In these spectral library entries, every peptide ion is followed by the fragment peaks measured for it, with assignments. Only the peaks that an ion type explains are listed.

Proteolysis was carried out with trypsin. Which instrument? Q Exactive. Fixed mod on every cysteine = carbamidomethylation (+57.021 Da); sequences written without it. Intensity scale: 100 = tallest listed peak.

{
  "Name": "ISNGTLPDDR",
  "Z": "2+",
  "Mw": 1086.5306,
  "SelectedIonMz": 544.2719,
  "mz": [173.128, 175.119, 201.123, 290.145, 485.199, 502.224, 615.309, 716.363, 773.375, 870.392, 887.421, 956.447, 957.434, 974.456],
  "rel_int": [26, 77, 20, 76, 17, 100, 33, 25, 41, 8, 47, 7, 23, 56],
  "assignment": ["a2+", "y1+", "b2+", "y2+", "y4-NH3+", "y4+", "y5+", "y6+", "y7+", "y8-NH3+", "y8+", "y9-H2O+", "y9-NH3+", "y9+"]
}
Match confidence: 0.99

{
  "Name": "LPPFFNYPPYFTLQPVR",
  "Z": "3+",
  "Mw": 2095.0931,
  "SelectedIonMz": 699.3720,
  "mz": [120.081, 136.076, 175.119, 211.144, 371.237, 609.339, 713.423, 716.377, 860.491, 879.439, 1120.618],
  "rel_int": [100, 52, 16, 11, 13, 11, 14, 14, 11, 16, 11],
  "assignment": ["imm. F", "imm. Y", "y1+", "b2+", "y3+", "y10++", "y6+", "b6+", "y7+", "b7+", "y9+"]
}
Match confidence: 0.99